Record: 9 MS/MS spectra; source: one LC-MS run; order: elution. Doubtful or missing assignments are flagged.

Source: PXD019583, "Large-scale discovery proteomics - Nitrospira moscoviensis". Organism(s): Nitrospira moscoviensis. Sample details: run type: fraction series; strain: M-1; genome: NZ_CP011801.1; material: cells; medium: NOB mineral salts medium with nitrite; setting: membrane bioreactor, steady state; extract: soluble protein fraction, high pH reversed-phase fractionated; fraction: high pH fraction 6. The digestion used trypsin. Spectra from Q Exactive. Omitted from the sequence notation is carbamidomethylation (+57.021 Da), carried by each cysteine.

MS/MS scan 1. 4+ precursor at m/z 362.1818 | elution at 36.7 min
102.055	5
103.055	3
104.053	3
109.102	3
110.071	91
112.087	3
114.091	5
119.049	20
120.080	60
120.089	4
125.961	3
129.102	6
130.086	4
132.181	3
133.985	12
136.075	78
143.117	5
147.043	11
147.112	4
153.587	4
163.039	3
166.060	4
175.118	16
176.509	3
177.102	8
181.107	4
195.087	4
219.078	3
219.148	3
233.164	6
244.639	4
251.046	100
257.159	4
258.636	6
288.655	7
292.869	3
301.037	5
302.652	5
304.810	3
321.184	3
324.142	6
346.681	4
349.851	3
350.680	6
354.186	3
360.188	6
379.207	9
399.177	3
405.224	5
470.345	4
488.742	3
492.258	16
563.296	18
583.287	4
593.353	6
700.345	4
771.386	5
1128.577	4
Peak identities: 104.053 (M immonium) | 110.071 (H immonium) | 112.087 (R-NH3 immonium) | 120.080 (F immonium) | 136.075 (Y immonium) | 175.118 (y1) | 195.087 (int(HG)) | 219.078 (int(SM)) | 257.159 (y2-NH3) | 350.680 (y6++) | 360.188 (y10+++) | 379.207 (int(HGIA)) | 399.177 (int(GFHG)) | 405.224 (y3) | 492.258 (y4) | 563.296 (y5) | 700.345 (y6) | 771.386 (y7)
Likeliest peptide: YGFHGIAHASMVR, 99%
Calculated monoisotopic mass: 1444.7034 Da | Cleavages seen: 7 of 12 | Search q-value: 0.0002 | Taxon: Nitrospira moscoviensis | Neutral mass: 1444.698 Da | Order taken from the database: Y1-F3, H4-I6, M11-V12

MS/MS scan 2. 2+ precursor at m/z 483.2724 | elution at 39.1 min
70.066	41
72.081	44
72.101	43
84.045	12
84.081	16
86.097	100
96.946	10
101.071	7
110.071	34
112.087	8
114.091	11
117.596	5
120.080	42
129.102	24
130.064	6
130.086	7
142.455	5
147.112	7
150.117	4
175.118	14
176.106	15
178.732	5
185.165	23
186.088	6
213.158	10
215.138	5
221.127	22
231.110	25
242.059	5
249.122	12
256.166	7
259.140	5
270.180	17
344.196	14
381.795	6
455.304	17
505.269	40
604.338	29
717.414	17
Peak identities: 72.081 (V immonium) | 86.097 (L/I immonium) | 112.087 (R-NH3 immonium) | 120.080 (F immonium) | 175.118 (y1) | 185.165 (int(LV-CO)) | 213.158 (int(LV)) | 215.138 (int(TL)) | 221.127 (a2) | 231.110 (b2-H2O) | 249.122 (b2) | 259.140 (y2-NH3) | 270.180 (int(LVG)) | 344.196 (b3-H2O) | 505.269 (y5) | 604.338 (y6) | 717.414 (y7)
Likeliest peptide: FTLVGATTR, 99%
Calculated monoisotopic mass: 964.5342 Da | Cleavages seen: 4 of 8 | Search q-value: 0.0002 | Taxon: Nitrospira moscoviensis | Neutral mass: 964.530 Da | Order taken from the database: F1-T2, G5-T8

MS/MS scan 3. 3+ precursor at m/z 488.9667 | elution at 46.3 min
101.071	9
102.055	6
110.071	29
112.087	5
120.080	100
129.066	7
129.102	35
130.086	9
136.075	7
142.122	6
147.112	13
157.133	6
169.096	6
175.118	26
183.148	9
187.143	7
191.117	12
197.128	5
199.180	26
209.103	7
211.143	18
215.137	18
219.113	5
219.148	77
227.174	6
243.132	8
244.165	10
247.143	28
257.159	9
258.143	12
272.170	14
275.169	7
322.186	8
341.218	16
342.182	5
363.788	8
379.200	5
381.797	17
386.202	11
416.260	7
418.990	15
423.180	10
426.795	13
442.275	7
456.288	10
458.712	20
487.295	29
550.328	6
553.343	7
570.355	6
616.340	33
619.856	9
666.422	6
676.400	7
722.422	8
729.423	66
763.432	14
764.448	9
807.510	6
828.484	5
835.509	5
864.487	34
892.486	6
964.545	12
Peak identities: 101.071 (Q immonium) | 102.055 (E immonium) | 112.087 (R-NH3 immonium) | 129.102 (y1-H2O) | 130.086 (y1-NH3) | 147.112 (y1) | 199.180 (a2) | 227.174 (b2) | 257.159 (y2-H2O) | 258.143 (y2-NH3) | 275.169 (y2) | 341.218 (b3) | 386.202 (y3-H2O) | 619.856 (y11++) | 676.400 (y12++)
Likeliest peptide: ILNVRPAIAIEQK, 90%
Calculated monoisotopic mass: 1463.8824 Da | Cleavages seen: 5 of 12 | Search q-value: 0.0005 | Taxon: Nitrospira moscoviensis | Neutral mass: 1463.878 Da | Order taken from the database: V4-E11
Further peaks fit a co-eluting peptide: FVLEAAAVR, charge 2, m/z 488.28; its peaks: 175.118 (y1) | 247.143 (b2) | 416.260 (y4) | 487.295 (y5) | 616.340 (y6) | 729.423 (y7) | 828.484 (y8)

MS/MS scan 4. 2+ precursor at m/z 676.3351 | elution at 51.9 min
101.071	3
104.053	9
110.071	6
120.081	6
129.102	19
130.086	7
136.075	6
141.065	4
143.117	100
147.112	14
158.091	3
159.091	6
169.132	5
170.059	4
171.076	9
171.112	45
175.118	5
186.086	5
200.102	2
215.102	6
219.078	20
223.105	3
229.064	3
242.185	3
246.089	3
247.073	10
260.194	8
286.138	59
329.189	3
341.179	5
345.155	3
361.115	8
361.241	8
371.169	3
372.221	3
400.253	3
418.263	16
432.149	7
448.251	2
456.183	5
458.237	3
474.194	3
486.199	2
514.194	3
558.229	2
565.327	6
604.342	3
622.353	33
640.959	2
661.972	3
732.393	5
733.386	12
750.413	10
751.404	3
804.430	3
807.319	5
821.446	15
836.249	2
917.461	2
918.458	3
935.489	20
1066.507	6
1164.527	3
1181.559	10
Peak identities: 101.071 (Q immonium) | 104.053 (M immonium) | 120.081 (F immonium) | 129.102 (y1-H2O) | 130.086 (y1-NH3) | 143.117 (a2) | 147.112 (y1) | 158.091 (int(NA-CO)) | 171.112 (b2) | 186.086 (int(NA)) | 200.102 (int(AQ)) | 215.102 (int(VD)) | 219.078 (int(DM-CO)) | 242.185 (y2-H2O) | 246.089 (int(MN)) | 247.073 (int(DM)) | 260.194 (y2) | 286.138 (b3) | 361.115 (int(DMN)) | 361.241 (y3) | 400.253 (y4-H2O) | 418.263 (y4) | 432.149 (int(DMNA)) | 514.194 (b5-NH3) | 565.327 (y5) | 604.342 (y6-H2O) | 622.353 (y6) | 732.393 (y7-H2O) | 733.386 (y7-NH3) | 750.413 (y7) | 821.446 (y8) | 918.458 (y9-NH3) | 935.489 (y9) | 1164.527 (y11-NH3) | 1181.559 (y11)
Likeliest peptide: AVDMNAQGFGTLK, 99%
Calculated monoisotopic mass: 1350.6602 Da | Cleavages seen: 11 of 12 | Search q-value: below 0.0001 | Taxon: Nitrospira moscoviensis | Neutral mass: 1350.656 Da | Order taken from the database: A1-V2

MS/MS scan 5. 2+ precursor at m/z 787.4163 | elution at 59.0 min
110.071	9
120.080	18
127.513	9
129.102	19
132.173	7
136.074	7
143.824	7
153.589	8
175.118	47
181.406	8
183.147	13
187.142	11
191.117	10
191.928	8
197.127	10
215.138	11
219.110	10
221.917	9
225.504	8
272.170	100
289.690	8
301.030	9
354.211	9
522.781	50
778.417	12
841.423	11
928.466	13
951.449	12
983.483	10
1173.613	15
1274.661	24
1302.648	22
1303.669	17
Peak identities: 120.080 (F immonium) | 175.118 (y1) | 187.142 (a2) | 197.127 (b2-H2O) | 215.138 (b2) | 272.170 (y2) | 522.781 (y9++) | 778.417 (prec-H2O++) | 841.423 (y7-NH3) | 928.466 (y8-NH3) | 1173.613 (b11) | 1274.661 (a12) | 1302.648 (b12)
Likeliest peptide: LTISDVSGPFREPR, 90%
Calculated monoisotopic mass: 1572.8260 Da | Cleavages seen: 5 of 13 | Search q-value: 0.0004 | Taxon: Nitrospira moscoviensis | Neutral mass: 1572.818 Da | Order taken from the database: L1-T2, I3-D5, V6-R11

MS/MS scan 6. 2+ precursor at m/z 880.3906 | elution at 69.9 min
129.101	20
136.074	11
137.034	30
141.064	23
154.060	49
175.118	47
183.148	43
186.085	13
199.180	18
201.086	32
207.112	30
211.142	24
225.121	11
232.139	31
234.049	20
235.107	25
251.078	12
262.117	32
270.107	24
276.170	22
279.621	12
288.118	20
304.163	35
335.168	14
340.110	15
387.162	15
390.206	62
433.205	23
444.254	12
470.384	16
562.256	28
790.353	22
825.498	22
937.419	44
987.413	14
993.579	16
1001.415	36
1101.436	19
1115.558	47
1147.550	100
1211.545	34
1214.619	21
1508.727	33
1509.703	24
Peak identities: 175.118 (y1) | 201.086 (b2) | 270.107 (b3-H2O) | 288.118 (b3) | 390.206 (y4) | 937.419 (y9-CH4SO) | 1001.415 (y9) | 1147.550 (y11-CH4SO) | 1211.545 (y11)
Likeliest peptide: AESFNPIFMM[+15.9949]ADSGAR, 50%; or AESFNPIFM[+15.9949]MADSGAR, 40%
Taxon: Nitrospira moscoviensis | Neutral mass: 1758.767 Da

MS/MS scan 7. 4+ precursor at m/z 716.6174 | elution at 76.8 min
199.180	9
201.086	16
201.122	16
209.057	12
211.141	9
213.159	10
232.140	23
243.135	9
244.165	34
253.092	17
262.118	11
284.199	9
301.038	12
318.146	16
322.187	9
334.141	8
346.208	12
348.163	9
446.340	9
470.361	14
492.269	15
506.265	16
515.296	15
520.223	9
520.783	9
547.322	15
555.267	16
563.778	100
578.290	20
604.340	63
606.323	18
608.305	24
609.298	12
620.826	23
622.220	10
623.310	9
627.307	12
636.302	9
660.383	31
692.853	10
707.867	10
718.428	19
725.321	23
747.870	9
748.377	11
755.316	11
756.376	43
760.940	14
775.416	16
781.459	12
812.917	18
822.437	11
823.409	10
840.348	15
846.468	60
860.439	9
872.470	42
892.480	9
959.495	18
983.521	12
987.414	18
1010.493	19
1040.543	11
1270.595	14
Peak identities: 318.146 (int(LM[+15.9949]G)) | 492.269 (y9++) | 506.265 (b9++) | 520.783 (y10++) | 547.322 (y5) | 555.267 (b10-NH3++) | 563.778 (b10++) | 578.290 (y11++) | 604.340 (y6) | 747.870 (y15-NH3++) | 748.377 (y15-NH3++ M+1) | 756.376 (y15++) | 812.917 (y16++) | 846.468 (y8) | 860.439 (y17-H2O++) | 983.521 (y9) | 1040.543 (y10) | 1270.595 (y12)
Likeliest peptide: KLM[+15.9949]GIVSEHDLLGALDDGHELGTVTAR, 90%
Calculated monoisotopic mass: 2862.4546 Da | Cleavages seen: 11 of 26 | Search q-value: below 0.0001 | Taxon: Nitrospira moscoviensis | Neutral mass: 2862.440 Da | Order taken from the database: K1-H9, G13-L15, E20-L21, T23-R27

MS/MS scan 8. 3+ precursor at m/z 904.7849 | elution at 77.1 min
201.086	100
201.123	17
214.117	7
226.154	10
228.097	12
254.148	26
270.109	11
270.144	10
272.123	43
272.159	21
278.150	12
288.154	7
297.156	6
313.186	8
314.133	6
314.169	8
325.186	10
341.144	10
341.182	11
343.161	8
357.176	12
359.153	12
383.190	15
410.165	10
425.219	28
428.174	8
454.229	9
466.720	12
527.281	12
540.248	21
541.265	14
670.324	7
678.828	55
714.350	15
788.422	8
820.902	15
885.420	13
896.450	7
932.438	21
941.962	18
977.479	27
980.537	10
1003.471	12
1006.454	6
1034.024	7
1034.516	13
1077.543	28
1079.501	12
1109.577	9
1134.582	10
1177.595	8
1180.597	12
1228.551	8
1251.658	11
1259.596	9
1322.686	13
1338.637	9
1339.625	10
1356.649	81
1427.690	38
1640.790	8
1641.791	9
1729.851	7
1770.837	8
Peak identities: 201.086 (b2) | 201.123 (int(SI)) | 214.117 (int(NV)) | 254.148 (int(SLA-H2O)) | 270.144 (int(SSI-H2O)) | 272.123 (b3) | 272.159 (int(SLA)) | 278.150 (y2) | 288.154 (int(SSI)) | 314.169 (int(ALE)) | 341.144 (b4-H2O) | 343.161 (int(ENV)) | 357.176 (int(LEN)) | 359.153 (b4) | 425.219 (y3) | 428.174 (b5-H2O) | 540.248 (y4) | 541.265 (b6-H2O) | 670.324 (y11-NH3++) | 678.828 (y11++) | 714.350 (y12++) | 820.902 (y14++) | 885.420 (y15++) | 941.962 (y16++) | 977.479 (y17++) | 1006.454 (y8) | 1034.024 (y18++) | 1077.543 (y19++) | 1177.595 (y21++) | 1259.596 (y10) | 1338.637 (y11-H2O) | 1339.625 (y11-NH3) | 1356.649 (y11) | 1427.690 (y12) | 1640.790 (y14) | 1641.791 (y14 M+1)
Likeliest peptide: AEASSISLALENVAPPRPMTHDFMK, 99%
Calculated monoisotopic mass: 2711.3411 Da | Cleavages seen: 16 of 24 | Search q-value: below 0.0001 | Taxon: Nitrospira moscoviensis | Neutral mass: 2711.333 Da | Order taken from the database: A1-E2, S5-I6, N12-V13, P16-R17, P18-H21, M24-K25

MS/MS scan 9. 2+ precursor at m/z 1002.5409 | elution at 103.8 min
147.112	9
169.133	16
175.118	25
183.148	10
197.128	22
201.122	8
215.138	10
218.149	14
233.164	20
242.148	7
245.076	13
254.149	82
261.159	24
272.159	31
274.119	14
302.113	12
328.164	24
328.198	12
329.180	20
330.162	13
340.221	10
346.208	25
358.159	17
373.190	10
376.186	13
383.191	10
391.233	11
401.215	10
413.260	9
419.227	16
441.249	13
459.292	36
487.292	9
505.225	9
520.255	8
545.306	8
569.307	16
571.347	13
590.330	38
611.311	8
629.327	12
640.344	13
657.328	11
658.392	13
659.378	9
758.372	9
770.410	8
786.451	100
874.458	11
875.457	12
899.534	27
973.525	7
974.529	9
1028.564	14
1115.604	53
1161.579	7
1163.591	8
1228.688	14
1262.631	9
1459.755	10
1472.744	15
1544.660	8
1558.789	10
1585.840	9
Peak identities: 147.112 (y1) | 169.133 (int(PV-CO)) | 197.128 (int(PV)) | 201.122 (y2-NH3) | 215.138 (int(TL)) | 218.149 (y2) | 233.164 (int(LF-CO)) | 242.148 (int(LQ)) | 245.076 (int(DE)) | 254.149 (b3-H2O) | 261.159 (int(LF)) | 272.159 (b3) | 328.164 (int(PVM)) | 328.198 (y3-H2O) | 329.180 (y3-NH3) | 330.162 (int(EIS)) | 346.208 (y3) | 358.159 (int(LDE)) | 373.190 (int(MLQ)) | 376.186 (int(FLD)) | 391.233 (a4) | 401.215 (b4-H2O) | 419.227 (b4) | 441.249 (int(LPVM)) | 459.292 (y4) | 505.225 (int(FLDE)) | 569.307 (int(PVMLQ)) | 590.330 (y5) | 629.327 (b6-H2O) | 640.344 (int(PVMLQA)) | 758.372 (b7-H2O) | 786.451 (y7) | 899.534 (y8) | 1028.564 (y9) | 1115.604 (y10) | 1228.688 (y11) | 1472.744 (y13) | 1585.840 (y14)
Likeliest peptide: GTLFLDEISELPVMLQAK, 90%
Calculated monoisotopic mass: 2003.0649 Da | Cleavages seen: 13 of 17 | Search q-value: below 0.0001 | Taxon: Nitrospira moscoviensis | Neutral mass: 2003.067 Da | Order taken from the database: G1-L3, D6-E7, P12-V13